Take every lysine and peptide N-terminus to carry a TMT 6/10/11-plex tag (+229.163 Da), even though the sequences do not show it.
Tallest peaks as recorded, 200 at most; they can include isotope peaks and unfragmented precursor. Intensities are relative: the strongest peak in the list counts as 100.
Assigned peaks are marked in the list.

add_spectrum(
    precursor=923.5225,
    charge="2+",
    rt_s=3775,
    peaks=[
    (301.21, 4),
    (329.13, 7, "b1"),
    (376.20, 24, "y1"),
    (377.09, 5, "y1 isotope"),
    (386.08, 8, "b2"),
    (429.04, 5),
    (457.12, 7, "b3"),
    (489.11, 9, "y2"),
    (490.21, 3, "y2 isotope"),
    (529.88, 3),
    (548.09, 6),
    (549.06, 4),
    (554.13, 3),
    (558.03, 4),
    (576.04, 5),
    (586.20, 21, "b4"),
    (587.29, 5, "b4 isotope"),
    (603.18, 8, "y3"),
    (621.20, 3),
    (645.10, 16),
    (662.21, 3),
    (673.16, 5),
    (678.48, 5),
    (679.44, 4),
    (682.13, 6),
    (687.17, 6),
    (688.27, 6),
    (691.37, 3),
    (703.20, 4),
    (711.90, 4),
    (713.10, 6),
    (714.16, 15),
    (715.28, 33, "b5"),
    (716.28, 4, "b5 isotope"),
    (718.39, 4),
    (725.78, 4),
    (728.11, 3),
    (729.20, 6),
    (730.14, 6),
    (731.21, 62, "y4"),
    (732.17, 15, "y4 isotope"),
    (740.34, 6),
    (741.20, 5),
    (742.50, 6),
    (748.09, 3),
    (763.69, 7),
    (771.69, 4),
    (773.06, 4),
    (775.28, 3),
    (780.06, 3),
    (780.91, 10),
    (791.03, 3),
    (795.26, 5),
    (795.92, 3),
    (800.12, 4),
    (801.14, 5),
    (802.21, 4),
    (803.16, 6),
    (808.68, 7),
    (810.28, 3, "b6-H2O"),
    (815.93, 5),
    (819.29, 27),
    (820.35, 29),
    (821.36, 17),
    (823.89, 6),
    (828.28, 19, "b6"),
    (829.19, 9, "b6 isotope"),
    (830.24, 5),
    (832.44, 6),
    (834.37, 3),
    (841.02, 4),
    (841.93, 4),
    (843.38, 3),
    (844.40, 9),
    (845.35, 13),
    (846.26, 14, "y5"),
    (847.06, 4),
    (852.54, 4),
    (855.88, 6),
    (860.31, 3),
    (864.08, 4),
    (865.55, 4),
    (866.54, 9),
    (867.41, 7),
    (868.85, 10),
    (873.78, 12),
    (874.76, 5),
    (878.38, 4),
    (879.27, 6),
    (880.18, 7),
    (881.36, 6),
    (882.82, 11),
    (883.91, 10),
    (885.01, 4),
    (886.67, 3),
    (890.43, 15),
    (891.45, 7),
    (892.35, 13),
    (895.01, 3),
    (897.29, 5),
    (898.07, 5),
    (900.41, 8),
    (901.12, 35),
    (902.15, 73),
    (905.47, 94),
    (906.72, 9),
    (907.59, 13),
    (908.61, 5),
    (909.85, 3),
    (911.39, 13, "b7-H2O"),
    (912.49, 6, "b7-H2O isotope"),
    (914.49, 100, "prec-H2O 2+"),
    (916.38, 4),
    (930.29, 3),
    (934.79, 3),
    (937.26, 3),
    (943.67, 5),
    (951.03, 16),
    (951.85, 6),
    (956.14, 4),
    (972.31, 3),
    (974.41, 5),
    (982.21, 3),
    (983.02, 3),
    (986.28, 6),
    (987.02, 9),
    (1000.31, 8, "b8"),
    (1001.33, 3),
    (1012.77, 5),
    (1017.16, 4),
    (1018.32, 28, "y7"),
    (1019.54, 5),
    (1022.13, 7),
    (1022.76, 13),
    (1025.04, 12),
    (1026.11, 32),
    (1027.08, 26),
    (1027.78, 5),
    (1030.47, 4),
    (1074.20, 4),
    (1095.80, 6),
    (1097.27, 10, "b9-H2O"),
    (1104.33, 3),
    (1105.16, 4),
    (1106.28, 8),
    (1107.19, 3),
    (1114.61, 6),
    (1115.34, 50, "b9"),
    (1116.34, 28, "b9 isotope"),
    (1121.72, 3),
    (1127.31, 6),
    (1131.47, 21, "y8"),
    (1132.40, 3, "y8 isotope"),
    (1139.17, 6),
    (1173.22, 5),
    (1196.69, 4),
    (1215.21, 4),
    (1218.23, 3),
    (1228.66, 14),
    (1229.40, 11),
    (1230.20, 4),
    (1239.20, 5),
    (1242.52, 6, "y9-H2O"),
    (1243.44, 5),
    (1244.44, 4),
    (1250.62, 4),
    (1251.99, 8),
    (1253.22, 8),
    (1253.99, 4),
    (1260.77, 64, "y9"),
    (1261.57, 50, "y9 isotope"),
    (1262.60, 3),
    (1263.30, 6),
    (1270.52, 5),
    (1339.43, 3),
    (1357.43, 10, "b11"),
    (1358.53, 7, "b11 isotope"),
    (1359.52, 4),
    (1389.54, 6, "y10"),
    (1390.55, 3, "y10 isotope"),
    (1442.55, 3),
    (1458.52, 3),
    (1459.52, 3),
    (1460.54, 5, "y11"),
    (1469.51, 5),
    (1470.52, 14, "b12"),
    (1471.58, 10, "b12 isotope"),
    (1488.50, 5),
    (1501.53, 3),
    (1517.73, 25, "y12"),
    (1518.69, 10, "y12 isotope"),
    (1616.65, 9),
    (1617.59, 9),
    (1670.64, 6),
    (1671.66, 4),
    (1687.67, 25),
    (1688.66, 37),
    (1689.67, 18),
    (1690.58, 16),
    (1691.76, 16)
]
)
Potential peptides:
1) VGAEELTADQNLK [0.99]
Modified residues: only the fixed ones
Precursor error: +3.0 ppm
Share of listed intensity explained: 36%
Cleavages seen: 11 of 12
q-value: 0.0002
Observed mass: 1845.030 Da

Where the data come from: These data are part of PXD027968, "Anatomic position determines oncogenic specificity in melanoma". This one is from Homo sapiens. Cleaved with trypsin. How were the spectra acquired? On Orbitrap Fusion Lumos, using CID. Fragment masses are of low resolution, good to about 0.5 m/z.